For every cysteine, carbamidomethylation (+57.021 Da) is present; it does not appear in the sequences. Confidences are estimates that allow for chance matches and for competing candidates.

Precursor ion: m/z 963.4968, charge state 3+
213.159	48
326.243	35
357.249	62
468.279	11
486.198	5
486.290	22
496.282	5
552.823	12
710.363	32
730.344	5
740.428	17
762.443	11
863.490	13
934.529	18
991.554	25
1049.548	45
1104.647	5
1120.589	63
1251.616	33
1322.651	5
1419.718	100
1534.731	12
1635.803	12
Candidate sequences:
* VILVNSNPATIMTDPAMADATYIEPIK	0.99
Modified residues: none
Elemental formula: C128H210N30O41S2
Monoisotopic mass: 2887.4711 Da
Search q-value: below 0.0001
Protein: Carbamoyl phosphate synthase large chain (carB, Q88DU6)
Location: 44-70
Protein's organism: Pseudomonas putida
Fragment assignments: y13 = 1419.718; y10 = 1120.589; y3 = 357.249; b2 = 213.159; y9 = 1049.548; b3 = 326.243; y11 = 1251.616; y13++ = 710.363; b10-H2O = 991.554; y4 = 486.290; y8 = 934.529; b7 = 740.428; y7 = 863.490; y14 = 1534.731; y15 = 1635.803; y6 = 762.443; y4-H2O = 468.279; b11-H2O = 1104.647; y12 = 1322.651; internal PAMAD = 486.198

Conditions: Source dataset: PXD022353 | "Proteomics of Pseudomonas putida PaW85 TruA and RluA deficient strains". Sampled organism(s): Pseudomonas putida KT2440. Sample conditions: strain: PaW85 (KT2440 isogenic); material: whole cells; genotype: wild type; medium: M9 glucose + casamino acids; time: mid-log phase. The protease here was trypsin. Data acquired on LTQ Orbitrap XL.